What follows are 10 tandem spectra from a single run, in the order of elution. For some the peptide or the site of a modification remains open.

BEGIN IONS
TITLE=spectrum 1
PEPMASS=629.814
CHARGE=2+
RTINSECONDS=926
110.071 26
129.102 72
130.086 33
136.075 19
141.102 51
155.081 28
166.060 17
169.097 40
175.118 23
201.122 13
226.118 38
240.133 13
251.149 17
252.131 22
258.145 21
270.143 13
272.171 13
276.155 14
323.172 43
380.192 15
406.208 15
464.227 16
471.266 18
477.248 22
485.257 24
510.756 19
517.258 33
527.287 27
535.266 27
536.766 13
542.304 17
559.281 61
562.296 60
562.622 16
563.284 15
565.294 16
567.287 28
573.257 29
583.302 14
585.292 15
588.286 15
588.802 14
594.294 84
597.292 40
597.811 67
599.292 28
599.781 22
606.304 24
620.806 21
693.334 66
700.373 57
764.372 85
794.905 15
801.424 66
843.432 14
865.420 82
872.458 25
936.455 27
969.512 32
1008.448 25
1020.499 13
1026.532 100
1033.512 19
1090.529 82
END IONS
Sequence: APGPATASAAAAM[Oxidation]R - 0.99
Elemental formula: C51H87N17O18S
Calculated monoisotopic mass: 1257.6136 Da
Explained intensity: 63%
Measured neutral mass: 1257.613 Da
Explained peaks:
- 175.118: y1+
- 464.227: y4+
- 535.266: y5+
- 606.304: y6+
- 693.334: y7+
- 764.372: y8+
- 865.420: y9+
- 936.455: y10+
- 1033.512: y11+
- 517.258: y11++
- 1090.529: y12+
- 594.294: y13++
- 169.097: b2+
- 226.118: b3+
- 323.172: b4+
- 471.266: y5-CH4SO+
- 542.304: y6-CH4SO+
- 700.373: y8-CH4SO+
- 801.424: y9-CH4SO+
- 872.458: y10-CH4SO+
- 969.512: y11-CH4SO+
- 485.257: y11-CH4SO++
- 1026.532: y12-CH4SO+
- 536.766: y12-H2O++
- 562.296: y13-CH4SO++
- 585.292: y13-H2O++
- 477.248: b6-H2O+
- 141.102: a2+
- 597.811: precursor-CH4SO++
- 620.806: precursor-H2O++
- 270.143: int(PAT)

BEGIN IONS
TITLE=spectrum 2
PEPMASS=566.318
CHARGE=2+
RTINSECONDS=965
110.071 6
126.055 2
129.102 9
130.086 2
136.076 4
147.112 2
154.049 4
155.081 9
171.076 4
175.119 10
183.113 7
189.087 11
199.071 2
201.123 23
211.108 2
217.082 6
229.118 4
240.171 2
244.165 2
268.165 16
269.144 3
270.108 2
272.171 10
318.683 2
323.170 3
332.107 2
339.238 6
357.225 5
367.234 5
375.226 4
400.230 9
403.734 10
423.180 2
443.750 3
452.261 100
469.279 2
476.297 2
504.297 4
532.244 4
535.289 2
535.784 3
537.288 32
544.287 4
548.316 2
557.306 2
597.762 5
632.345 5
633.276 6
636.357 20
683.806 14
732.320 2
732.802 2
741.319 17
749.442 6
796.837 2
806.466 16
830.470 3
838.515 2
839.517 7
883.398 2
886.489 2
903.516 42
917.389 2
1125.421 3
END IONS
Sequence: EVPGLVHQPR - 0.99
Elemental formula: C50H82N16O14
Calculated monoisotopic mass: 1130.6196 Da
Explained intensity: 66%
Measured neutral mass: 1130.621 Da
Explained peaks:
- 175.119: y1+
- 272.171: y2+
- 400.230: y3+
- 537.288: y4+
- 636.357: y5+
- 318.683: y5++
- 749.442: y6+
- 375.226: y6++
- 806.466: y7+
- 403.734: y7++
- 903.516: y8+
- 452.261: y8++
- 229.118: b2+
- 886.489: y8-NH3+
- 443.750: y8-NH3++
- 211.108: b2-H2O+
- 201.123: a2+
- 557.306: precursor-H2O++
- 155.081: int(PG)
- 268.165: int(PGL)
- 367.234: int(VPGL)
- 110.071: Imm-H

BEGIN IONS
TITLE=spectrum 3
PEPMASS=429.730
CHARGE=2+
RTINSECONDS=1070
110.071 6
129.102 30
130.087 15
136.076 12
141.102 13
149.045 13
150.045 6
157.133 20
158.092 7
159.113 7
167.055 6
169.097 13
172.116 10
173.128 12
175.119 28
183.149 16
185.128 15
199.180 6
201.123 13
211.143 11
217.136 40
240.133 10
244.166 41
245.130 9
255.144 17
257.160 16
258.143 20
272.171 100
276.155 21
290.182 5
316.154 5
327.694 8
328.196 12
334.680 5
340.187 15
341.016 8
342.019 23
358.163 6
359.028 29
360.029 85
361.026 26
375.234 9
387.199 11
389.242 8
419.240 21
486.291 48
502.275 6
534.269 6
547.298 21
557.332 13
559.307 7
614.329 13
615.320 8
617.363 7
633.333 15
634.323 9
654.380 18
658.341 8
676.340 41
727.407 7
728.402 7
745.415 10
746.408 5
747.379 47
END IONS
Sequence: MIINDPR - 0.80
Measured neutral mass: 857.445 Da
Explained peaks:
- 175.119: y1+
- 272.171: y2+
- 387.199: y3+
- 614.329: y5+
- 727.407: y6+
- 245.130: b2+
- 158.092: y1-NH3+
- 255.144: y2-NH3+
- 217.136: a2+

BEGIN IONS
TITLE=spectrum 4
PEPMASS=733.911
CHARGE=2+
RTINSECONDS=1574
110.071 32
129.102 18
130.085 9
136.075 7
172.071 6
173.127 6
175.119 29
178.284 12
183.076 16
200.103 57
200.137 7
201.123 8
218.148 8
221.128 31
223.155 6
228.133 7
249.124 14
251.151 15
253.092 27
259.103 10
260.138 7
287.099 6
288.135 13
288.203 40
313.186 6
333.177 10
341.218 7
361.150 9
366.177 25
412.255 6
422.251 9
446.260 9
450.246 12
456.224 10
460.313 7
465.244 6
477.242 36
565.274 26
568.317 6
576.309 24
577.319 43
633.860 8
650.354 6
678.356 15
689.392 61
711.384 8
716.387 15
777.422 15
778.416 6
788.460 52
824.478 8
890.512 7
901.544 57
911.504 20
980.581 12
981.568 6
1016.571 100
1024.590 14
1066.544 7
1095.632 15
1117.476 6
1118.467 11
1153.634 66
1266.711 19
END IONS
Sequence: SGNIALSLSAHQLR - 0.90
Elemental formula: C62H107N21O20
Calculated monoisotopic mass: 1465.8001 Da
Explained intensity: 15%
Measured neutral mass: 1465.807 Da
Explained peaks:
- 175.119: y1+
- 288.203: y2+
- 711.384: y6+
- 824.478: y7+
- 911.504: y8+
- 1024.590: y9+
- 1095.632: y10+
- 259.103: b3+
- 110.071: Imm-H

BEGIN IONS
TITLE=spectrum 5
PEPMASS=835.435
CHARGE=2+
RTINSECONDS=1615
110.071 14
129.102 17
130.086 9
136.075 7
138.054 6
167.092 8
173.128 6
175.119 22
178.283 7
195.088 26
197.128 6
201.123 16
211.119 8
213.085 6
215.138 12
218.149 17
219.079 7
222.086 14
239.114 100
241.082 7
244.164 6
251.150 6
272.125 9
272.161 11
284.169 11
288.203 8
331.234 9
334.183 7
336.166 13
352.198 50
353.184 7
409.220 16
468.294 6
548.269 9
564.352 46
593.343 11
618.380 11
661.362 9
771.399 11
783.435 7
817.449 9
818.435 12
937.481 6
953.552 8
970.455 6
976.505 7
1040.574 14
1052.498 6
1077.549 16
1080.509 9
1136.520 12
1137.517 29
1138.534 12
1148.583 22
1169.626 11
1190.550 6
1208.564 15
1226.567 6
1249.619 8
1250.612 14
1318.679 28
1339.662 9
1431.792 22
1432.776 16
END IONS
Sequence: THLGLATNEDSSLLAK - 0.90
Elemental formula: C71H120N20O26
Calculated monoisotopic mass: 1668.8683 Da
Explained intensity: 49%
Measured neutral mass: 1668.855 Da
Explained peaks:
- 218.149: y2+
- 331.234: y3+
- 618.380: y6+
- 976.505: y9+
- 1077.549: y10+
- 1148.583: y11+
- 1318.679: y13+
- 1431.792: y14+
- 239.114: b2+
- 352.198: b3+
- 409.220: b4+
- 593.343: b6+
- 937.481: b9+
- 1052.498: b10+
- 1226.567: b12+
- 1339.662: b13+
- 129.102: y1-H2O+
- 130.086: y1-NH3+
- 201.123: y2-NH3+
- 334.183: b3-H2O+
- 1208.564: b12-H2O+
- 211.119: a2+
- 251.150: int(HL)
- 110.071: Imm-H

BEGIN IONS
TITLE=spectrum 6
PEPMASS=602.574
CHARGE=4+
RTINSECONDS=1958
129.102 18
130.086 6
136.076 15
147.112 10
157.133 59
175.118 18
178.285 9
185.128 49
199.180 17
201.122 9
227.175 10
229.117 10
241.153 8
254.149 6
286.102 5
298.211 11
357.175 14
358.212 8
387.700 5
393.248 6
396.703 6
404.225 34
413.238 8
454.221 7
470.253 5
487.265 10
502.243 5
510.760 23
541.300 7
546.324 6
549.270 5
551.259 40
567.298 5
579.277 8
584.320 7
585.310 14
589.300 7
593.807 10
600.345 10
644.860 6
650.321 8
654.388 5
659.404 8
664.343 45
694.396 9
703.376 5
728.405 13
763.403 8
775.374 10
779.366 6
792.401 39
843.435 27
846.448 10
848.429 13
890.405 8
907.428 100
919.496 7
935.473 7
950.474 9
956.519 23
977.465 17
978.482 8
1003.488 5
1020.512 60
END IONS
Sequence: YKQETEQLVSNLKEENTLLK - 0.90
Elemental formula: C105H175N27O37
Calculated monoisotopic mass: 2406.2642 Da
Explained intensity: 31%
Measured neutral mass: 2406.267 Da
Explained peaks:
- 147.112: y1+
- 846.448: y7+
- 644.860: y11++
- 694.396: y12++
- 549.270: b4+
- 650.321: b5+
- 779.366: b6+
- 907.428: b7+
- 454.221: b7++
- 1020.512: b8+
- 510.760: b8++
- 129.102: y1-H2O+
- 130.086: y1-NH3+
- 890.405: b7-NH3+
- 1003.488: b8-NH3+
- 502.243: b8-NH3++
- 136.076: Imm-Y

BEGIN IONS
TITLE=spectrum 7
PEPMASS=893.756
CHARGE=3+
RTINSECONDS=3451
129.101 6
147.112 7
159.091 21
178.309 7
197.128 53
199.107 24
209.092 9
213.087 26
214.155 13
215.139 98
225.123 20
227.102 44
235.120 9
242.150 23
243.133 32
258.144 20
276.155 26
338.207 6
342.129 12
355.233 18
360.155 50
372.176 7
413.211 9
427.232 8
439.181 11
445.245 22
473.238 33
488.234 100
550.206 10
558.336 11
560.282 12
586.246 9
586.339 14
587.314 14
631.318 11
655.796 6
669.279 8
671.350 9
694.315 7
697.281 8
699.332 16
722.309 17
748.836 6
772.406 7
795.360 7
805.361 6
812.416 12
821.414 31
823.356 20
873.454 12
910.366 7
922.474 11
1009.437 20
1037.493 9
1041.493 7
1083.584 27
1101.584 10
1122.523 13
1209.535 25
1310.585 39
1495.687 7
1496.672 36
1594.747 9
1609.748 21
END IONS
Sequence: EIEPEPDFILWTGDDTPHVPDEK - 0.99
Elemental formula: C121H175N27O42
Calculated monoisotopic mass: 2678.2388 Da
Explained intensity: 68%
Measured neutral mass: 2678.246 Da
Explained peaks:
- 147.112: y1+
- 276.155: y2+
- 488.234: y4+
- 821.414: y7+
- 1037.493: y9+
- 1209.535: y11+
- 1310.585: y12+
- 655.796: y12++
- 1496.672: y13+
- 748.836: y13++
- 1609.748: y14+
- 1041.493: y18++
- 243.133: b2+
- 372.176: b3+
- 129.101: y1-H2O+
- 258.144: y2-H2O+
- 225.123: b2-H2O+
- 215.139: a2+
- 197.128: int(VP)
- 199.107: int(TP)
- 209.092: int(EP-H2O)
- 213.087: int(PD)
- 227.102: int(EP)
- 235.120: int(PH)
- 342.129: int(EPD)
- 360.155: int(PDF)
- 439.181: int(PEPD)
- 473.238: int(PDFI)
- 586.246: int(PEPDF)
- 699.332: int(PEPDFI)
- 772.406: int(PDFILW)
- 159.091: Imm-W

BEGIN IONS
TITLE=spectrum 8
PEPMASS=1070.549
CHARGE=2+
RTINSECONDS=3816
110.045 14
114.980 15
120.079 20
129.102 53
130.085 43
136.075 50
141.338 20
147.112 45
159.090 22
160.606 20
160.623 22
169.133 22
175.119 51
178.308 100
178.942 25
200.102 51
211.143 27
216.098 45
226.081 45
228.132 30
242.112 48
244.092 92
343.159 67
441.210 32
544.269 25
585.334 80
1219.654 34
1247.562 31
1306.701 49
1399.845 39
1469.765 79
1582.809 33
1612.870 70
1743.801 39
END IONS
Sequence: NEVSQLYSFSTSLVHSITK - 0.90
Elemental formula: C95H150N24O32
Calculated monoisotopic mass: 2139.0848 Da
Explained intensity: 49%
Measured neutral mass: 2139.083 Da
Explained peaks:
- 147.112: y1+
- 585.334: y5+
- 1219.654: y11+
- 1306.701: y12+
- 1469.765: y13+
- 244.092: b2+
- 343.159: b3+
- 129.102: y1-H2O+
- 130.085: y1-NH3+
- 226.081: b2-H2O+
- 216.098: a2+
- 120.079: Imm-F
- 136.075: Imm-Y

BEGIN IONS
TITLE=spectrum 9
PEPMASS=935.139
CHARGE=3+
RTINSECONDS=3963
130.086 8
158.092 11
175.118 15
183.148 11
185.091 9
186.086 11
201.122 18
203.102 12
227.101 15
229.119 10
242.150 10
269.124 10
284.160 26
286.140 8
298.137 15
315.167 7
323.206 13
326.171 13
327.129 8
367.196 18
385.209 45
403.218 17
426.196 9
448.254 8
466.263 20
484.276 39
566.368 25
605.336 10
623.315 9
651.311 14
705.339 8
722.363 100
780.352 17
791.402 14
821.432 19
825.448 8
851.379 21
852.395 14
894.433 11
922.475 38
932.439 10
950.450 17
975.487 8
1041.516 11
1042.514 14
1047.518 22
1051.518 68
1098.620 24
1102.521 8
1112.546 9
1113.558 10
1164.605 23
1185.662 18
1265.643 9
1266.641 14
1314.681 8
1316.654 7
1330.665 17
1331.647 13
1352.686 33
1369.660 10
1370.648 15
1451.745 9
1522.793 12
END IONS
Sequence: TTVTVPNDGGPIEAVSTIETVPYWTR - 0.90
Elemental formula: C125H195N31O42
Calculated monoisotopic mass: 2802.4076 Da
Explained intensity: 49%
Measured neutral mass: 2802.395 Da
Explained peaks:
- 175.118: y1+
- 722.363: y5+
- 821.432: y6+
- 922.475: y7+
- 1051.518: y8+
- 1164.605: y9+
- 1265.643: y10+
- 1522.793: y13+
- 203.102: b2+
- 403.218: b4+
- 1352.686: b14+
- 1451.745: b15+
- 158.092: y1-NH3+
- 705.339: y5-NH3+
- 185.091: b2-H2O+
- 284.160: b3-H2O+
- 385.209: b4-H2O+
- 484.276: b5-H2O+
- 201.122: int(TV)
- 327.129: int(PND)
- 426.196: int(VPND)

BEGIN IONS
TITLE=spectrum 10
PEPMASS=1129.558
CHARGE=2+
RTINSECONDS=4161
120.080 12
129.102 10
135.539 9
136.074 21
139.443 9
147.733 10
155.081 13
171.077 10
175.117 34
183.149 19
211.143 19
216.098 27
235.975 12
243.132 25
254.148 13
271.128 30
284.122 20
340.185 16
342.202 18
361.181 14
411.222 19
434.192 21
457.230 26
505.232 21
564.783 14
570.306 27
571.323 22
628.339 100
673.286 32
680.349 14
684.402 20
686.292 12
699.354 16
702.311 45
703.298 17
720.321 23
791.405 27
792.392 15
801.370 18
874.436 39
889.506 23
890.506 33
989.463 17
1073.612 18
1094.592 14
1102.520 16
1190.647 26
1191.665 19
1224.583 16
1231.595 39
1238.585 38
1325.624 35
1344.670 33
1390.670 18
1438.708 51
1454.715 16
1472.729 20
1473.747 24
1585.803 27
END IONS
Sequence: M[Oxidation]DPLEAIQLELDTVNAQADR - 0.90
Elemental formula: C94H156N26O36S
Calculated monoisotopic mass: 2257.0896 Da
Explained intensity: 23%
Measured neutral mass: 2257.101 Da
Explained peaks:
- 175.117: y1+
- 361.181: y3+
- 874.436: y8+
- 989.463: y9+
- 1231.595: y11+
- 1344.670: y12+
- 1472.729: y13+
- 1585.803: y14+
- 673.286: b6+
- 1454.715: y13-H2O+
- 340.185: int(PLE)
- 411.222: int(PLEA)

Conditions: Enzyme: trypsin. Mass spectrometer: Orbitrap Fusion Lumos. Fragmentation method: HCD.